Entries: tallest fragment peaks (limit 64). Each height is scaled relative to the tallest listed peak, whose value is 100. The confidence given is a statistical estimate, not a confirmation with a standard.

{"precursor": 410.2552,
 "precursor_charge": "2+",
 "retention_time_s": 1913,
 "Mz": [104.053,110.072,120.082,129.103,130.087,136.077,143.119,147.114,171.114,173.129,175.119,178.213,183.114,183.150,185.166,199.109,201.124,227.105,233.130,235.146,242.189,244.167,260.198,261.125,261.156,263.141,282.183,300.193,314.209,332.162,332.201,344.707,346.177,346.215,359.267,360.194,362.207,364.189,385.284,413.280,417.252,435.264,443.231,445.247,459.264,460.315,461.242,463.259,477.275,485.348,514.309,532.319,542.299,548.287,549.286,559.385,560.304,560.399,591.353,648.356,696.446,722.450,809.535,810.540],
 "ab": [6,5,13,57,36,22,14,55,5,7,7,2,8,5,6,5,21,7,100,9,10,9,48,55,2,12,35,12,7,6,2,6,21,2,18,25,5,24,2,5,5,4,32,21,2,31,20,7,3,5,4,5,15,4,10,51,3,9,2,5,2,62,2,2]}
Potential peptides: {"PYVTVLK": 0.99}
PTMs: none | Molecular formula: C40H66N8O10 | Theoretical neutral mass: 818.4902 Da | Precursor mass error: +6.9 ppm | Backbone bonds with an ion: 6 of 6 | Observed mass: 818.496 Da | Cleavage: one end was not made by the enzyme
Fragment ions: 129.103: y1-H2O | 130.087: y1-NH3 | 136.077: immonium Y | 147.114: y1 | 173.129: VT-CO internal | 183.114: VT-H2O internal | 201.124: VT internal | 233.130: a2 | 235.146: YV-CO internal | 242.189: y2-H2O | 260.198: y2 | 261.125: b2 | 263.141: YV internal | 282.183: VTV-H2O internal | 300.193: VTV internal | 314.209: TVL internal | 332.201: a3 | 346.177: YVT-H2O internal | 359.267: y3 | 360.194: b3 | 364.189: YVT internal | 413.280: VTVL internal | 443.231: b4-H2O | 460.315: y4 | 461.242: b4 | 463.259: YVTV internal | 542.299: b5-H2O | 559.385: y5 | 722.450: y6

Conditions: Synthetic tryptic peptide pools, 1 h LC gradient, Orbitrap Fusion Lumos, DDA with HCD, ion trap CID, ETD fragmentation methods. The sample: run type: standard; material: synthetic tryptic peptide pool. Fragmentation mode: HCD. The peptides are synthetic standards.